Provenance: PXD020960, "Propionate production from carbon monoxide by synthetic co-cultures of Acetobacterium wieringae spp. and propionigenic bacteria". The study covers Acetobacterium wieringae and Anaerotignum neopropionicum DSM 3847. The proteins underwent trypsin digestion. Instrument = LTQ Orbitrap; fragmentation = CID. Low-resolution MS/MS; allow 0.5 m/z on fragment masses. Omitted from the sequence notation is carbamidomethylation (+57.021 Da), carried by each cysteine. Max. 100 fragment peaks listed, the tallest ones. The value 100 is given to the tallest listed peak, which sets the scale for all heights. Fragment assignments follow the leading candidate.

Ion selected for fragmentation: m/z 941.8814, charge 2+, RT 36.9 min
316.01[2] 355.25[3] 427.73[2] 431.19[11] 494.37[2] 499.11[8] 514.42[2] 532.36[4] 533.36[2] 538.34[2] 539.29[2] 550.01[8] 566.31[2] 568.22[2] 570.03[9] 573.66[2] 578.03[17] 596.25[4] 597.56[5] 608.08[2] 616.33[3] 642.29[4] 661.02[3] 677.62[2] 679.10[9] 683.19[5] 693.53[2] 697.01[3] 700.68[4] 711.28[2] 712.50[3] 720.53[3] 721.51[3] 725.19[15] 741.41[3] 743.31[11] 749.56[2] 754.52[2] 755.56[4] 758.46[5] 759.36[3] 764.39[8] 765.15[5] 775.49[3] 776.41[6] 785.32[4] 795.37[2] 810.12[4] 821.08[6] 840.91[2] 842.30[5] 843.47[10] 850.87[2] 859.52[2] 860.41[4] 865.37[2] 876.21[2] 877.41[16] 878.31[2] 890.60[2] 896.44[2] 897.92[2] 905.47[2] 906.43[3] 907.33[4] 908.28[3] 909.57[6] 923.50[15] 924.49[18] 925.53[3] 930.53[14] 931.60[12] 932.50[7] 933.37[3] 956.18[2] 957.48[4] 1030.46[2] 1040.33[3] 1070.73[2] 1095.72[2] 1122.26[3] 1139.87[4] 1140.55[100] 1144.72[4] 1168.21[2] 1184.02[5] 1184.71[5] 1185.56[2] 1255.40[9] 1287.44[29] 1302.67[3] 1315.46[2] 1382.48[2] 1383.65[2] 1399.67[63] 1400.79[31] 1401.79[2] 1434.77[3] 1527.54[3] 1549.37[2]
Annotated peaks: 431.19: b4-H2O, 578.03: b5-H2O, 596.25: b5, 683.19: y5, 725.19: b6-H2O, 743.31: b6, 775.49: y12 2+, 843.47: y6, 877.41: y14 2+, 930.53: y7, 1140.55: y9, 1287.44: y10, 1434.77: y11
Possible identities: {"EGM(+15.99)DFFPLSCDYEEK": "high, 99%"}
Modifications: oxidation on M3
Monoisotopic mass: 1881.7437 Da
Explained intensity: 36%
Protein match: Polyribonucleotide nucleotidyltransferase (pnp, A0A1F2PEK1)
Order taken from the database: G2-M3, P7-L8, D11-K15